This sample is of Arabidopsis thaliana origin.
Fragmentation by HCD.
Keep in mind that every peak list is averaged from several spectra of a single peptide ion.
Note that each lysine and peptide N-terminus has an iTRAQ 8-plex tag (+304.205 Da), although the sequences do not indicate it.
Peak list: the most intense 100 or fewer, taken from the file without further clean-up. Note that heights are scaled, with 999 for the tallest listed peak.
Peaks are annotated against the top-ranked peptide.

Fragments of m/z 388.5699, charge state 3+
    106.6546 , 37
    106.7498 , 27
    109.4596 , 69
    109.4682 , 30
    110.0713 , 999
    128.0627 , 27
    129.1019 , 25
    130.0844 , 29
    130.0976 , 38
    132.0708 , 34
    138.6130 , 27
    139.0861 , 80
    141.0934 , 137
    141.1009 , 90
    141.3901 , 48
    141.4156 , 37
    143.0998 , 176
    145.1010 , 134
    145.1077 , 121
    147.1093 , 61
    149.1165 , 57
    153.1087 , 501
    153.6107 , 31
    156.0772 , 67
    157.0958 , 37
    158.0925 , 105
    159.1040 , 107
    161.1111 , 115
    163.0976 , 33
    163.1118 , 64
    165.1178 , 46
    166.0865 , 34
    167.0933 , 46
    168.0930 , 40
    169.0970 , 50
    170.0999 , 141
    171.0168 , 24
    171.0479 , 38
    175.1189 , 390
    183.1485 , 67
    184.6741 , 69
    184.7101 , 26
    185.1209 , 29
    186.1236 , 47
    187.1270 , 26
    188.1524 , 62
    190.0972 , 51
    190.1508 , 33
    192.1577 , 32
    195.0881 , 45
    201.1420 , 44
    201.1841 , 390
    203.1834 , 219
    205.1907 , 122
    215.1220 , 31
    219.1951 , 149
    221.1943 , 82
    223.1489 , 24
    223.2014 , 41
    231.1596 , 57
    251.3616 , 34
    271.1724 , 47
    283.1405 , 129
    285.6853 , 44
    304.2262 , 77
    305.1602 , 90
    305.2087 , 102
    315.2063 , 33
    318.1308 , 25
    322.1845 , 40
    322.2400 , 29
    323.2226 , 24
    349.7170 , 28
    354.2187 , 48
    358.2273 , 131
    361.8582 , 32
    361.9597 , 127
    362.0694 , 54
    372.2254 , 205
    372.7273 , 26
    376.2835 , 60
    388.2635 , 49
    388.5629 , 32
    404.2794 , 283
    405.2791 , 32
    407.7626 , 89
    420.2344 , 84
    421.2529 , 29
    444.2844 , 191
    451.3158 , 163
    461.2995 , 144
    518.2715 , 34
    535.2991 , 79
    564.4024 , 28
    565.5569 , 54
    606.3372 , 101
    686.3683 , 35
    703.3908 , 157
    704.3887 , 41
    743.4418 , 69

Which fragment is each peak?
y1-NH3 at 158.0925; y1 at 175.1189; b1++ at 231.1596; b2-NH3++ at 271.1724; y2-NH3 at 305.1602; intact tag at 305.2087; b3++ at 315.2063; y2 at 322.1845; b4++ at 372.2254; b4++ isotope at 372.7273; parent+++ at 388.5629; y3 at 421.2529; b1 at 461.2995; y4-NH3 at 518.2715; y4 at 535.2991; y5 at 606.3372; y6-NH3 at 686.3683; y6 at 703.3908; y6 isotope at 704.3887; b4 at 743.4418

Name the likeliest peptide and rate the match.
RPANVFR
Reliability: 99%

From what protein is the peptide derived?
Methylenetetrahydrofolate reductase (NADH) 1 (MTHFR1, Q9SE60), residues 316 to 322 (shared; other genes: 1).